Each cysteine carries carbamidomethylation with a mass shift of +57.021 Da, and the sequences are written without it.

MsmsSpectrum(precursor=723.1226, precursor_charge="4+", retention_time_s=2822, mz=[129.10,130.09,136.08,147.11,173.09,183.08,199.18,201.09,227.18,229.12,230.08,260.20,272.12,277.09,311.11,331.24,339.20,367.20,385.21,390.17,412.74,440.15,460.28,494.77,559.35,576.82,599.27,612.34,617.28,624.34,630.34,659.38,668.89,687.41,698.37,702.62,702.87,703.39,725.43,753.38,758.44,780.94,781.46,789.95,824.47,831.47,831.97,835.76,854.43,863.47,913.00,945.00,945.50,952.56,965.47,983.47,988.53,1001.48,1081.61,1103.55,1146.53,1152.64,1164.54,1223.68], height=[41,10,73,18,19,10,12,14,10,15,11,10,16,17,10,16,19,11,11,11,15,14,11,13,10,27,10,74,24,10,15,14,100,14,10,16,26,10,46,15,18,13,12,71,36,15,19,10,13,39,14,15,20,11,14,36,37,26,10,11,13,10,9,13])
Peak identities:
129.10 y1-H2O
130.09 y1-NH3
136.08 Imm-Y
147.11 y1
173.09 a2
183.08 b2-H2O
199.18 internal LL-CO
201.09 b2
227.18 internal LL
229.12 internal VE
260.20 y2
272.12 b3
277.09 internal M[Oxidation]E
311.11 internal YM[Oxidation]
331.24 y3
367.20 b4-H2O
385.21 b4
390.17 internal M[Oxidation]EL
412.74 y7(2+)
440.15 internal EYM[Oxidation]
460.28 y4
559.35 y5
576.82 y10(2+)
612.34 y11(2+)
624.34 b6-H2O
630.34 y16(3+)
668.89 y12(2+)
687.41 y6
725.43 y13(2+)
753.38 b7-H2O
780.94 y14-H2O(2+)
789.95 y14(2+)
824.47 y7
831.47 y15-CH4SO(2+)
831.97 y15-CH4SO(2+) iso1
835.76 y21(3+)
854.43 b8-H2O
863.47 y15(2+)
913.00 y16-CH4SO(2+)
945.00 y16(2+)
945.50 y16(2+) iso1
952.56 y8
983.47 b9-H2O
1001.48 b9
1081.61 y9
1146.53 b10-H2O
1152.64 y10
1164.54 b10
1223.68 y11
Matches:
- EAAIKEETEYM[Oxidation]ELLAAEKHQVEALK (prob. 99%)
Modified residues: oxidation on M11
Formula: C126H205N31O44S
Calculated mass: 2888.4477 Da
Mass error: +4.7 ppm
Cleavages seen: 19 of 24
Protein match: Transmembrane and coiled-coil domain-containing protein 3 (TMCO3, Q6UWJ1)
Species: Homo sapiens
Measured neutral mass: 2888.461 Da

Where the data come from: The biological material was derived from Homo sapiens. Proteins were digested with trypsin. Fragmentation method: HCD.